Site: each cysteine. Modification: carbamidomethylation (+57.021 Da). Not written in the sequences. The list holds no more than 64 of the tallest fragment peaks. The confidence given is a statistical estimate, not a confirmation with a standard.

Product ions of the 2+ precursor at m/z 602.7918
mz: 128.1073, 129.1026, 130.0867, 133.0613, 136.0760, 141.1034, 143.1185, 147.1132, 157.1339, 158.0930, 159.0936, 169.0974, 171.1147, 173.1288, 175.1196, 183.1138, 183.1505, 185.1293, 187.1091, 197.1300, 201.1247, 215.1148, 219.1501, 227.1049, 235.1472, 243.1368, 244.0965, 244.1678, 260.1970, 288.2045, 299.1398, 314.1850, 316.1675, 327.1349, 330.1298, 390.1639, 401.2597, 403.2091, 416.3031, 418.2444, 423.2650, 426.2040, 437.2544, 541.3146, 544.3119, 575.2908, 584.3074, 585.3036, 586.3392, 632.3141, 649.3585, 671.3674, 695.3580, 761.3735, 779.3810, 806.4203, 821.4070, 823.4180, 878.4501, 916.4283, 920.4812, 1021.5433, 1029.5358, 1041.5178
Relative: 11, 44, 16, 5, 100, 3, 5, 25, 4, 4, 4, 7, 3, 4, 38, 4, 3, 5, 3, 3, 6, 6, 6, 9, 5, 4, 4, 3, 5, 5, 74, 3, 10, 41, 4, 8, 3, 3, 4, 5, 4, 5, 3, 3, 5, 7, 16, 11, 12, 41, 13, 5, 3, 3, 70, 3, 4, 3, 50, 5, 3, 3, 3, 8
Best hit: YYVFGSNQAR [0.99]
Modified residues: none
Formula: C55H77N15O16
Theoretical neutral mass: 1203.5673 Da
Mass error: +1.5 ppm
Intensity explained: 56%
Measured neutral mass: 1203.569 Da
Identified fragments: 175.1196: y1; 575.2908: y5; 632.3141: y6; 779.3810: y7; 878.4501: y8; 1041.5178: y9; 327.1349: b2; 426.2040: b3; 158.0930: y1-NH3; 761.3735: y7-H2O; 299.1398: a2; 136.0760: Y immonium

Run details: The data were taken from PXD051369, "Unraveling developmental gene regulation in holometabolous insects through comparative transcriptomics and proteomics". Species sampled: Bombyx mori. Experimental condition: material: whole animal; time: pupa, day 3 post-pupation; stage: pupa. The peptides come from proteins digested with trypsin. Instrument: Orbitrap Exploris 480; fragmentation: HCD.